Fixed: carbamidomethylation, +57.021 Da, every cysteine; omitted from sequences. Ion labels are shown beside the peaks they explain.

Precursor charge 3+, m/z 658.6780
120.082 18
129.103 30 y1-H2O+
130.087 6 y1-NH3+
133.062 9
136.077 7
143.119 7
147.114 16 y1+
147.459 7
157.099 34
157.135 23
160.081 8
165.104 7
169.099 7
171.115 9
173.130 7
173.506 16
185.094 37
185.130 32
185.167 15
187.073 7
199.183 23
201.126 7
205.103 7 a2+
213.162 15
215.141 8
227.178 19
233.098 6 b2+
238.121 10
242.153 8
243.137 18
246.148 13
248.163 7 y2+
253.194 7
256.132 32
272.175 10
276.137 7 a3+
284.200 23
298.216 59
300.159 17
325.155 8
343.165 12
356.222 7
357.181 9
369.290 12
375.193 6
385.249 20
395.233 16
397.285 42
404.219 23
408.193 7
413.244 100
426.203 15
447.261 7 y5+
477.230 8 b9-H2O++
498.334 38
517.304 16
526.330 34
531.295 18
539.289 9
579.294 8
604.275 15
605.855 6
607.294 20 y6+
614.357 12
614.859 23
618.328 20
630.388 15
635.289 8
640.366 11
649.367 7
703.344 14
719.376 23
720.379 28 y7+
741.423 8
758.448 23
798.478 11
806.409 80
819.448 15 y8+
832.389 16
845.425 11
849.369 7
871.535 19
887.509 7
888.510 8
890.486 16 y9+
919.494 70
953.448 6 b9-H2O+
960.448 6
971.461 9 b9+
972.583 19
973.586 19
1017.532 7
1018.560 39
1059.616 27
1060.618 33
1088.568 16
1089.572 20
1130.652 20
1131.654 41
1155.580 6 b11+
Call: MTAEKPDPTLAVICGAATK
Reliability: 0.90
Competing matches: -
Molecular formula: C84H144N22O28S2; Precursor error: +8.1 ppm; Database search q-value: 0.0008; Protein's organism: Saccharomyces cerevisiae; Measured neutral mass: 1973.012 Da; Order taken from the database: M1-T2, A3-T9, G15-A17
Likely co-fragmented peptide: SPASTIQILGAEK [z=2] - 185.094 [b2+], 256.132 [b3+], 343.165 [b4+], 404.219 [y4+], 517.304 [y5+], 630.388 [y6+], 758.448 [y7+], 871.535 [y8+], 972.583 [y9+], 1059.616 [y10+], 1130.652 [y11+]

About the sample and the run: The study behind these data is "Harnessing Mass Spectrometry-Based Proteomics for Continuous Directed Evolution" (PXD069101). The analysed material came from Saccharomyces cerevisiae. Sample details: method: nano C18 LC, Orbitrap Fusion DDA, label-free. The peptides come from proteins digested with trypsin. How were the ions fragmented? By HCD.